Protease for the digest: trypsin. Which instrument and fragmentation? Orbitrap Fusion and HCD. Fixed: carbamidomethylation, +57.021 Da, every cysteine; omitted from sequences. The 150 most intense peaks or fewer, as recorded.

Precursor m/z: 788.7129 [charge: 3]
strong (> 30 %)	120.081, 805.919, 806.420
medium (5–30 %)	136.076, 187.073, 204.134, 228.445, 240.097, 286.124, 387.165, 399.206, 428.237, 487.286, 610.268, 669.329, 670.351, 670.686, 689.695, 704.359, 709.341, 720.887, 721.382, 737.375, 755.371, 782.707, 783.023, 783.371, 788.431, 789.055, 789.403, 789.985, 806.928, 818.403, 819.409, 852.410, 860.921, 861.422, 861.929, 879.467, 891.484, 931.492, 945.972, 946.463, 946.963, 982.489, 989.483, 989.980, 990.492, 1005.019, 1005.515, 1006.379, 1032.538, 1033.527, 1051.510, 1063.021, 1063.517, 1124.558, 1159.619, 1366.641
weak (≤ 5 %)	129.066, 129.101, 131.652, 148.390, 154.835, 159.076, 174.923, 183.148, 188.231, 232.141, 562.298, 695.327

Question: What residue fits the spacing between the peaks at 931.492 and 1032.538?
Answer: The gap equals 101.046 and corresponds to threonine (T), which has a residue mass of 101.048.

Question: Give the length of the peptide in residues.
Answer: It contains 21 residues.

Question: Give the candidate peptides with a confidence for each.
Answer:
- [Gln->pyro-Glu]-QQFSGIDEHGHLTINTELEGR, 99%

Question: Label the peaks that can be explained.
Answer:
y2: 232.141
y6: 704.359
y7: 818.403
y8: 931.492
y9: 1032.538
y12++: 670.351
y15++: 860.921
y17++: 945.972
y18++: 989.483
y19++: 1063.021
b2: 240.097
b3: 387.165
b11++: 610.268
y15-NH3++: 852.410
precursor-H2O+++: 782.707
precursor-NH3+++: 783.023
imm(F): 120.081
y7 13C: 819.409
y15++ 13C: 861.422
y15++ 13C2: 861.929
y18++ 13C: 989.980
y19++ 13C: 1063.517

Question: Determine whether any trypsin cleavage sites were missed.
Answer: No.

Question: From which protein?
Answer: Nidogen 1 (Nid1, F1LM84), residues 534 to 554.

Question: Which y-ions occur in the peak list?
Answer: y2, y6, y7, y8, y9, y12, y15, y17, y18 and y19.